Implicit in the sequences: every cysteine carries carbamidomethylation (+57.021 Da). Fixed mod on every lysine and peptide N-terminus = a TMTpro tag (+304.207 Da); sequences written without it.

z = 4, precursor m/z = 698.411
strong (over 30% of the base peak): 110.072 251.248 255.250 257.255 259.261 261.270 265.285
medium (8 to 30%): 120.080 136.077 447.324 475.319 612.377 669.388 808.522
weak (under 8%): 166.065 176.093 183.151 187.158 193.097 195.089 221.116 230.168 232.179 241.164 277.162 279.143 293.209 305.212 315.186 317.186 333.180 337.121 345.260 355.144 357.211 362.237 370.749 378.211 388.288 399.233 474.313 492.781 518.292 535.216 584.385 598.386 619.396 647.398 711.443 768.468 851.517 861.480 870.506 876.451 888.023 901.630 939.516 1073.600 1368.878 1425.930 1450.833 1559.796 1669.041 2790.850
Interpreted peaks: 598.386 -> y2+ +FK, 808.522 -> y4+ +PL, 1368.878 -> y6+ +QK, 888.023 -> y10++, 362.237 -> b1+ +G, 475.319 -> b2+ +L, 612.377 -> b3+ +H, 669.388 -> b4+ +G, 768.468 -> b5+ +V, 1073.600 -> b8+ +TFG, 851.517 -> b6-H2O+, 447.324 -> a2+, 584.385 -> a3+, 110.072 -> imm(H), 120.080 -> imm(F), 136.077 -> imm(Y), 305.212 -> whole tag
Shortlist:
  GLHGVTFGYEGQKPLFK - 98%
Modifications: only the fixed ones; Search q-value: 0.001; Peptide ends: one end was not made by the enzyme; Order taken from the database: T6-F7, Y9-G11, Q12-K13, P14-L15, F16-K17

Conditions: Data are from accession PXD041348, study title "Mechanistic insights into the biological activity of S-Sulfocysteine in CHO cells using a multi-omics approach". Species of origin: Cricetulus griseus. The sample: run type: fraction series; strain: CHO-K1 GS; material: cells; extract: tryptic peptides, high pH reversed-phase fraction; fraction: fraction 4. The protein sample was treated with trypsin for digestion. The mass spectrometer used for acquisition was timsTOF Pro.